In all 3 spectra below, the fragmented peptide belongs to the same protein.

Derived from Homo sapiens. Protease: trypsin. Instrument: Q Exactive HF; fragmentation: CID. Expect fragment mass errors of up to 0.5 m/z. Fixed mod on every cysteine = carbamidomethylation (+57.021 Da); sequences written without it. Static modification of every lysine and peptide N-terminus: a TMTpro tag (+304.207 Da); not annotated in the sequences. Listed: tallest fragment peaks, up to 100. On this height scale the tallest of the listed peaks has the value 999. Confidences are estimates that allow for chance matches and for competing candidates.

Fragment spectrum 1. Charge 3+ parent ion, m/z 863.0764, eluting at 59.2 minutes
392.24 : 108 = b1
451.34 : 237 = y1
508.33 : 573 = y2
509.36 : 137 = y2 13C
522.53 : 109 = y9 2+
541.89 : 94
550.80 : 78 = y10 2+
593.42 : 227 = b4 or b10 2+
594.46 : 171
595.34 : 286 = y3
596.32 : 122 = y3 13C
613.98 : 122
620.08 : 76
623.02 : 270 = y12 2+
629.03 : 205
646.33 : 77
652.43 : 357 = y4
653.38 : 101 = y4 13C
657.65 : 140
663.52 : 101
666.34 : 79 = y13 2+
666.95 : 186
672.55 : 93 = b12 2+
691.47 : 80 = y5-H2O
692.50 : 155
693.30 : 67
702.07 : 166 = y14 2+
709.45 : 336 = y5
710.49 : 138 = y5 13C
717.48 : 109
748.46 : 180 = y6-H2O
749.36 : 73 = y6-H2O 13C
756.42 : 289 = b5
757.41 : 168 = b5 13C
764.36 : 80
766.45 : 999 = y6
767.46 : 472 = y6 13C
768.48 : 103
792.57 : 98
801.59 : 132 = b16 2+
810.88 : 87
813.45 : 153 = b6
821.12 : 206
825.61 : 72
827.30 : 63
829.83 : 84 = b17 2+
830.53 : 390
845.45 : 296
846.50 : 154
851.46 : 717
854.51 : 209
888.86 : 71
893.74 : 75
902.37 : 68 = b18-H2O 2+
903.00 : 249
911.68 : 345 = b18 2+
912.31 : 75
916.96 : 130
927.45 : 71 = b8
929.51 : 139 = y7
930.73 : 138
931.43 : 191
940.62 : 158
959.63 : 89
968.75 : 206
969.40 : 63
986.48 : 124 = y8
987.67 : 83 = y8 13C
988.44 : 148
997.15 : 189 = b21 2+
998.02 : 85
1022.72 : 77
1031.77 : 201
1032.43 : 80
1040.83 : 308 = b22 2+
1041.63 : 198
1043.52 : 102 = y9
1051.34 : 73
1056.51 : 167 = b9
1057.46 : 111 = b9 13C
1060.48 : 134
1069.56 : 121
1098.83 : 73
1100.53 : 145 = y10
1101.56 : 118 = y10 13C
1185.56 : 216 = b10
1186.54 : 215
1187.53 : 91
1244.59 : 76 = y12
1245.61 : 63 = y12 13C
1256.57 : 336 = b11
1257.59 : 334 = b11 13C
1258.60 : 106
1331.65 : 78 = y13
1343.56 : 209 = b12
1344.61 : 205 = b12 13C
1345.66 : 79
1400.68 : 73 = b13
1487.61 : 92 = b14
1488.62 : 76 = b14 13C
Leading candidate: SGGSYGGGEEASGSGGGYGGGSGK (prob. 99%)

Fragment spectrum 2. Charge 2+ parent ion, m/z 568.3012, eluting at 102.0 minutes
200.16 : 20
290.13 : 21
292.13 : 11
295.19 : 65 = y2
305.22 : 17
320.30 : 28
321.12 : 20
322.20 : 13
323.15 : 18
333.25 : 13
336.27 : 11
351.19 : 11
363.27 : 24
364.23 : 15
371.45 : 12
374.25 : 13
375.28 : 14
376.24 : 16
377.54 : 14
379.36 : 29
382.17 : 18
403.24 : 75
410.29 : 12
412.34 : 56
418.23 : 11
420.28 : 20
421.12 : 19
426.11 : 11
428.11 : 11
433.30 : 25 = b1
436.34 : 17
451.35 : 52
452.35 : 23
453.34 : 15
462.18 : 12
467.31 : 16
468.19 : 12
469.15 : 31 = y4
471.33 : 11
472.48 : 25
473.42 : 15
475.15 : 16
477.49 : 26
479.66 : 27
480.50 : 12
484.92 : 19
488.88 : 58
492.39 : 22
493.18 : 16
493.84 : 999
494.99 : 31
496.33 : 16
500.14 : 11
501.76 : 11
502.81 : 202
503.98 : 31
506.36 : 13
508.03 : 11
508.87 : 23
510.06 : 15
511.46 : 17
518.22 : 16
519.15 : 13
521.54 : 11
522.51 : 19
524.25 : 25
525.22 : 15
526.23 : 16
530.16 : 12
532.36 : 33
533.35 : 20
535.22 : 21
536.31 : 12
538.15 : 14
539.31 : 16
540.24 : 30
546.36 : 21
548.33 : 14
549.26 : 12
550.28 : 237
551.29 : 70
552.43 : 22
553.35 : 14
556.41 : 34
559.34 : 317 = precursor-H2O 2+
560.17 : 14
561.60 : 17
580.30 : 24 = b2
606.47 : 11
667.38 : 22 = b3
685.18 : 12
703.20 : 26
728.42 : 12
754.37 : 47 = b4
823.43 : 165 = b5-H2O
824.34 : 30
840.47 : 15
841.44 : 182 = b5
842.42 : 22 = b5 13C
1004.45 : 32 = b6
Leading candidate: QFSSSYL (prob. 99%)

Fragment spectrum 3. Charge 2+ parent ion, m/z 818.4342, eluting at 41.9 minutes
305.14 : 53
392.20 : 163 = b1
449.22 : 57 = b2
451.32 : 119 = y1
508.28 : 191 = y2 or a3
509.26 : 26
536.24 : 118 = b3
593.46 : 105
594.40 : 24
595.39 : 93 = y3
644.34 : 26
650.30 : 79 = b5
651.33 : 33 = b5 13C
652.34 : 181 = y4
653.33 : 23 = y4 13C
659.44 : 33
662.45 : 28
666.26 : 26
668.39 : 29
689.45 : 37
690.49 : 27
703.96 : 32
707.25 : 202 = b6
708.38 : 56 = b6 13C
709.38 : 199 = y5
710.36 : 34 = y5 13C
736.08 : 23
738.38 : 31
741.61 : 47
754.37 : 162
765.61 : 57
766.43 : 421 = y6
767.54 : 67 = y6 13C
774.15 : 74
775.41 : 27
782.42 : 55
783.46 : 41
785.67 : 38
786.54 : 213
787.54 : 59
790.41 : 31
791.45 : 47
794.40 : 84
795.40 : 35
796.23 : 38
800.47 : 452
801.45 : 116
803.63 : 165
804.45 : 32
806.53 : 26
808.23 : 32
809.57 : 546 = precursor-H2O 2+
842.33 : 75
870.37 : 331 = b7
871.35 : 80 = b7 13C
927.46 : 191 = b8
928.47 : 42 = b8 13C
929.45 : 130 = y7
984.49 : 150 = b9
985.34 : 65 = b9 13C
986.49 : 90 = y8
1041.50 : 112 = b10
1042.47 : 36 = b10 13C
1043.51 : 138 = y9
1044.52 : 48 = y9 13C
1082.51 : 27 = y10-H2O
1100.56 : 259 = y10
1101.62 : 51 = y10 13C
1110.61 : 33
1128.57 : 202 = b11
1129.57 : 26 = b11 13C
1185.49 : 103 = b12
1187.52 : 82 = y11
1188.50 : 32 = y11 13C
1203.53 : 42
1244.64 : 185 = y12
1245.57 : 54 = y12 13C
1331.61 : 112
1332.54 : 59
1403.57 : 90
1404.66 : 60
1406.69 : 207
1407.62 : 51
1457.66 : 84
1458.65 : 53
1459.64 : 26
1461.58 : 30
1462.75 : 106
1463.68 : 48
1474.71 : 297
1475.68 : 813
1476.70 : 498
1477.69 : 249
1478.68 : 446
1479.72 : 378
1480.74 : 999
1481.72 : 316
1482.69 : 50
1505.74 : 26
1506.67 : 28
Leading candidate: SGSGGGYGGGSGK (prob. 99%)

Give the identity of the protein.
Keratin, type I cytoskeletal 9 (KRT9, P35527).

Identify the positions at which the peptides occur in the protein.
QFSSSYL (5-11), SGGSYGGGEEASGSGGGYGGGSGK (596-619), SGSGGGYGGGSGK (607-619).

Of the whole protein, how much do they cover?
31 of 623 residues, which is 5%.